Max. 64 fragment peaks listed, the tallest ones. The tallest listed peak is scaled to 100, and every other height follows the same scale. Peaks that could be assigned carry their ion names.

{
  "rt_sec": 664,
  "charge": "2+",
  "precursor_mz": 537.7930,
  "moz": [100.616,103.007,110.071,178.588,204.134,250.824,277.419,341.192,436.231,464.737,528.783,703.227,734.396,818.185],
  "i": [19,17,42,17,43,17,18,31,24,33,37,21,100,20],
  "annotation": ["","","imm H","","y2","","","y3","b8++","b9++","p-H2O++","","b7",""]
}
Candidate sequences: {"RPTPPGQHGK": "90%"}
Modifications: none; Calculated monoisotopic mass: 1073.5730 Da; Error: -1.5 ppm; Intensity explained: 71%; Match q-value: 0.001; Protein's organism: Eubacterium maltosivorans

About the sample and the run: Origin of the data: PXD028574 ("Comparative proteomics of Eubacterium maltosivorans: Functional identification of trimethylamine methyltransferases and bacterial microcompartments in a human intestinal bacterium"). The biological material was derived from Eubacterium maltosivorans. Recorded for this sample: material: cells; medium: basal medium with 2.5 g/L peptone and 2.5 g/L yeast extract; treatment: choline; dose: 20 mM; time: late exponential phase. The protease used was trypsin. The spectra come from Orbitrap Exploris 480, and fragmentation was by HCD.